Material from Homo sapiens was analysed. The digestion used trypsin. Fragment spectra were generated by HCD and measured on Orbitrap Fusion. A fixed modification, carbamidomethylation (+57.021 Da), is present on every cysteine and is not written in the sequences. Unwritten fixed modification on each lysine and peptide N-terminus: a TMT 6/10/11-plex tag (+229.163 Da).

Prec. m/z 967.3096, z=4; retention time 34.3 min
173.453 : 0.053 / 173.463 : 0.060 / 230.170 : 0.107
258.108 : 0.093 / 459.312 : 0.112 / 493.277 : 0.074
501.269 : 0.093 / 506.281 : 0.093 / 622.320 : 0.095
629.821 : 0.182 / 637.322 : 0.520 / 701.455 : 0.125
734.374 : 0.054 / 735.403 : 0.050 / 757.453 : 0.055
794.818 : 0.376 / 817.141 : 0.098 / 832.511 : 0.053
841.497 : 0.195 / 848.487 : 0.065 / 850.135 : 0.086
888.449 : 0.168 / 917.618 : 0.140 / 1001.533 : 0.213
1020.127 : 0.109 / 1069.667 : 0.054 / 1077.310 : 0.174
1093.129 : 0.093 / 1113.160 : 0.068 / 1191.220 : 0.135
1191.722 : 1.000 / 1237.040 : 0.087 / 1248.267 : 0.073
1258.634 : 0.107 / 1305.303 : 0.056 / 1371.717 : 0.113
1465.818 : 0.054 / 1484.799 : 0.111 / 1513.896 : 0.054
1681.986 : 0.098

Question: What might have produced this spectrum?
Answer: EFMPPGLQELIPFVKPAPIEQEPSKK (high, 99%)

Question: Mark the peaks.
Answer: {"whole tag": 230.170, "int. QE": 258.108, "y4++": 459.312, "int. PPGLQ": 493.277, "b2": 506.281, "int. PPGLQE": 622.320, "b3": 637.322, "int. PFVK": 701.455, "b4": 734.374, "y9++": 757.453, "y15+++": 794.818, "y16+++": 832.511, "y11++": 841.497, "b6": 888.449, "y4": 917.618, "b7": 1001.533, "y12++": 1020.127, "y13++": 1069.667, "y23+++": 1077.310, "b15++": 1093.129, "y15++": 1191.722, "y16++": 1248.267, "b9": 1258.634, "b10": 1371.717, "b11": 1484.799, "y9": 1513.896, "y11": 1681.986}

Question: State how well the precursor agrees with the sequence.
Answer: theoretical_mz=967.3132; error=-3.8 ppm.